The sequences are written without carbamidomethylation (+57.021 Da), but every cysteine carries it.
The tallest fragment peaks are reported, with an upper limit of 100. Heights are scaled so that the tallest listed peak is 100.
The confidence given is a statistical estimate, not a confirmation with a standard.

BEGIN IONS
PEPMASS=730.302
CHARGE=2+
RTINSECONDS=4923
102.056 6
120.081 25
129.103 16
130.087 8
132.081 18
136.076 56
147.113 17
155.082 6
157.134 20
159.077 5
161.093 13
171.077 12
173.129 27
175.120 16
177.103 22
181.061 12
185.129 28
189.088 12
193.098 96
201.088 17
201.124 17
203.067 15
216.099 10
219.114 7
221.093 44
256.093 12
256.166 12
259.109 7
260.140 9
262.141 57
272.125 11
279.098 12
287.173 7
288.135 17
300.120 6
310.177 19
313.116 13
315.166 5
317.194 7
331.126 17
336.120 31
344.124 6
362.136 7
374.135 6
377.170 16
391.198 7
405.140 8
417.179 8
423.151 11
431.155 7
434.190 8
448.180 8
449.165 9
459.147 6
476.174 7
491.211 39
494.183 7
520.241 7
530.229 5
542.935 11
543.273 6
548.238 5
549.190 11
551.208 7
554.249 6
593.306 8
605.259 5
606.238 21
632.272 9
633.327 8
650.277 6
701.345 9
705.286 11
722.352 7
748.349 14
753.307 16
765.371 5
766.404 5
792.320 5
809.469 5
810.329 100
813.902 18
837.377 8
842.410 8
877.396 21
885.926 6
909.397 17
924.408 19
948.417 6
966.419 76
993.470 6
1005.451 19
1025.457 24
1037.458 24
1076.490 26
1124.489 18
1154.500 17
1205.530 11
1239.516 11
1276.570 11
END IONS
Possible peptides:
- GYDSAGVGFDGGN[Deamidated]DK (prob. 0.90)
Mods: deamidation on N13 | Molecular formula: C61H86N16O26 | Share of listed intensity explained: 52% | Backbone bonds with an ion: 13 of 14 | Protein: Glutamine--fructose-6-phosphate aminotransferase [isomerizing] 1 (GFPT1, Q06210) | Protein positions: 34-48 | Taxon: Homo sapiens | Precursor neutral mass: 1458.589 Da
Fragment matches:
  147.113 y1
  262.141 y2
  377.170 y3
  434.190 y4
  491.211 y5
  606.238 y6
  753.307 y7
  810.329 y8
  909.397 y9
  966.419 y10
  1037.458 y11
  1124.489 y12
  1239.516 y13
  221.093 b2
  336.120 b3
  423.151 b4
  551.208 b6
  650.277 b7
  129.103 y1-H2O
  130.087 y1-NH3
  792.320 y8-H2O
  948.417 y10-H2O
  405.140 b4-H2O
  476.174 b5-H2O
  632.272 b7-H2O
  193.098 a2
  159.077 internal SA
  203.067 internal DS
  216.099 internal SAG
  279.098 internal YD
  315.166 internal SAGV
  331.126 internal DSAG
  120.081 Imm-F
  136.076 Imm-Y
Likely interfering peptide: ALAEAQEDLESER (2+, m/z 730.85): y1 175.120, b2 185.129, b3 256.166, y3 391.198, y4 520.241, y6 748.349, y7 877.396, y8 1005.451, y9 1076.490, y10 1205.530, y11 1276.570

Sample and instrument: The specimen is from Homo sapiens. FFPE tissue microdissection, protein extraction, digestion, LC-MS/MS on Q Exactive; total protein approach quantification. Conditions of this sample: material: colorectal tissue, microdissected cells (FFPE); clinical group: adenoma. Digestion was done with trypsin. For these spectra the fragmentation method was HCD.